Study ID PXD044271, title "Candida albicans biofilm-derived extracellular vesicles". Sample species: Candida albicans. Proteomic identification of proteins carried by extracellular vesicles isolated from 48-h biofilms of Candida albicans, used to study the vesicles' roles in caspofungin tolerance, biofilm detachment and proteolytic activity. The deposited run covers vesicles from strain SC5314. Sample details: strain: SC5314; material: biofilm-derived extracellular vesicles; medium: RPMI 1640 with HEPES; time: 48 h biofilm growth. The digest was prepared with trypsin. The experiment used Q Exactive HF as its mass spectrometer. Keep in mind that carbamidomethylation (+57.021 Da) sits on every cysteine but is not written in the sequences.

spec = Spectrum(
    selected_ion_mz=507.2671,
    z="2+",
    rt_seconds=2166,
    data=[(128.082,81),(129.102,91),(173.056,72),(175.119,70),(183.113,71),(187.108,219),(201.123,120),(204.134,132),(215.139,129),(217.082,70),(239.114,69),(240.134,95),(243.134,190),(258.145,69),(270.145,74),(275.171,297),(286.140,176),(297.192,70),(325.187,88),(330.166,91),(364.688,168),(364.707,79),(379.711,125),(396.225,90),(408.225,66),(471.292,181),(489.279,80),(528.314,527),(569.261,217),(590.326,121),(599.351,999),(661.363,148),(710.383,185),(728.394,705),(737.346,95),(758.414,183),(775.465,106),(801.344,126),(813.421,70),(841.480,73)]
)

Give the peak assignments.
y2 = 204.134, y3 = 275.171, y5 = 471.292, y6 = 528.314, y7 = 599.351, y8 = 728.394, y9 = 841.480, b2 = 173.056, b3 = 286.140, y1-H2O = 129.102, y2-NH3 = 187.108, y8-H2O = 710.383, a3 = 258.145, internal IE-CO = 215.139, internal IE = 243.134, internal AGPV = 325.187

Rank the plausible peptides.
GDIEAGPVAGK, probability 99%